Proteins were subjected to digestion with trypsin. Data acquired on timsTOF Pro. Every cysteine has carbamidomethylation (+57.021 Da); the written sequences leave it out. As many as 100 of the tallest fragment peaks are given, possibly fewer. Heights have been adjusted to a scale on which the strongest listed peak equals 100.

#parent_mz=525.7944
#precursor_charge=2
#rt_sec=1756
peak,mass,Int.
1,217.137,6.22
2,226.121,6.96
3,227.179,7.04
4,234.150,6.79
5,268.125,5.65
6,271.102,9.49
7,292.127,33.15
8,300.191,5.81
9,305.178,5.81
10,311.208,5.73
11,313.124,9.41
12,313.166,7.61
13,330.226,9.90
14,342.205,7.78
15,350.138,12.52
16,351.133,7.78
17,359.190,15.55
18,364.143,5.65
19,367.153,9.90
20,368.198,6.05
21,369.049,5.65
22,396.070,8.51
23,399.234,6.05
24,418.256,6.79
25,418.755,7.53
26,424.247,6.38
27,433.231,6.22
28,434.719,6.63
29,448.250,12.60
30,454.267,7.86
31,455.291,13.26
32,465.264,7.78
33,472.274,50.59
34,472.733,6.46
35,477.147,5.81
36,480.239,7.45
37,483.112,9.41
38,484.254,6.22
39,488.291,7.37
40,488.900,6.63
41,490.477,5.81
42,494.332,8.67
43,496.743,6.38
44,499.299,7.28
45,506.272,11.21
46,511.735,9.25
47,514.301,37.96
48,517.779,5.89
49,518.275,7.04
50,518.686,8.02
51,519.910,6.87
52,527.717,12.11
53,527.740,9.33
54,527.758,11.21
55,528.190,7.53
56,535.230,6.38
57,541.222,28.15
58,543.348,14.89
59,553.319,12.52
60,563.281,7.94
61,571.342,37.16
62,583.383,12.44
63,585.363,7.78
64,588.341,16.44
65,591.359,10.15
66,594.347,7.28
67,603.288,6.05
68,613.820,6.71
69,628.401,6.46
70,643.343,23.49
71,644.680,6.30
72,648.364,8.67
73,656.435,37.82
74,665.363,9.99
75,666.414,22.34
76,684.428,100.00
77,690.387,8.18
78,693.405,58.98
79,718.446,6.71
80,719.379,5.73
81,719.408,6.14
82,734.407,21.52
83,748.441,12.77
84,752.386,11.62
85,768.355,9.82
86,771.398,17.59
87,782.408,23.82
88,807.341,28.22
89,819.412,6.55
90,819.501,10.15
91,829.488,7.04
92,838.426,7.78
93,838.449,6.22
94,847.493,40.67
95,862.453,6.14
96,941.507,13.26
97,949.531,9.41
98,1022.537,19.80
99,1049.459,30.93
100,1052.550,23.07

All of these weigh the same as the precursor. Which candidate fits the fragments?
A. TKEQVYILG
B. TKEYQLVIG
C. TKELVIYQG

(C)

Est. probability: 0.98
Peak assignments: 684.428 [b6] | 472.274 [b4] | 847.493 [b7] | 656.435 [a6] | 571.342 [b5] | 666.414 [b6-H2O] | 359.190 [b3] | 543.348 [a5] | 350.138 [y3-NH3] | 367.153 [y3] | 949.531 [y8] | 454.267 [b4-H2O] | 480.239 [y4] | 829.488 [b7-H2O] | 424.247 [b7^2]